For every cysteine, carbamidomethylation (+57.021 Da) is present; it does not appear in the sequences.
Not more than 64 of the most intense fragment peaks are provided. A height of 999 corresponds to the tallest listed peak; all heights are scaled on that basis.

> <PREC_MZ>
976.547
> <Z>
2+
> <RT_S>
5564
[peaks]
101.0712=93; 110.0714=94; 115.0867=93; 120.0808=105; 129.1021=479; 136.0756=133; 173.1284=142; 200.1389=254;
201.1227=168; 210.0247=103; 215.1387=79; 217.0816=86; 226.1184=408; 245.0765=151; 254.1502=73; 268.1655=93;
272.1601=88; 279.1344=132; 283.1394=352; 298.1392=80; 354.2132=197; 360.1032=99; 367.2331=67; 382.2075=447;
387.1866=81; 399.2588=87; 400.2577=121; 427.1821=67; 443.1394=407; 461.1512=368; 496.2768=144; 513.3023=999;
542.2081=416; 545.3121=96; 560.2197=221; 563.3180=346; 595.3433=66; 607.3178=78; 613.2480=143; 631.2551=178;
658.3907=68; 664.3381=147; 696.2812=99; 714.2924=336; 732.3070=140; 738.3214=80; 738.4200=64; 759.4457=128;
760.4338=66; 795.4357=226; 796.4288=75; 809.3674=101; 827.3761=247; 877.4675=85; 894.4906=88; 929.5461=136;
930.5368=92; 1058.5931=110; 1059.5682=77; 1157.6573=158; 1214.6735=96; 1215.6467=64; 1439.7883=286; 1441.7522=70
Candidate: SIAKYPVGIEVGPQPQGVL (confidence 99%)
Modified residues: none; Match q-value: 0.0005; Protein: Aspartoacylase (ASPA, P45381); Residues: 169-187; Organism: Homo sapiens; Order not fixed by the main ion series: S1-I2, P6-V7, G8-I9, P13-Q14, P15-L19
Assignments: immonium Q = 101.0712, immonium Y = 136.0756, a2 = 173.1284, b2 = 201.1227, b3-H2O = 254.1502, b3 = 272.1601, int(GPQ) = 283.1394, int(PVGI) = 367.2331, int(VGPQ) = 382.2075, b4 = 400.2577, y5-NH3 = 496.2768, y5 = 513.3023, b5-H2O = 545.3121, b5 = 563.3180, int(PVGIEV) = 595.3433, int(PQPQGV) = 607.3178, y7 = 738.4200, b7 = 759.4457, y8 = 795.4357, y9-NH3 = 877.4675, b9 = 929.5461, b10 = 1058.5931, b11 = 1157.6573, b12 = 1214.6735, b14 = 1439.7883

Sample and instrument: Sample source (organism): Homo sapiens. Experimental condition: material: prefrontal cortex, sarkosyl-insoluble filament extract; clinical group: FTLD-TDP type C; extract: sarkosyl-insoluble, chymotrypsin digest; fraction: 1. Digestion protease: chymotrypsin. Acquisition details: instrument Q Exactive Plus, fragmentation HCD.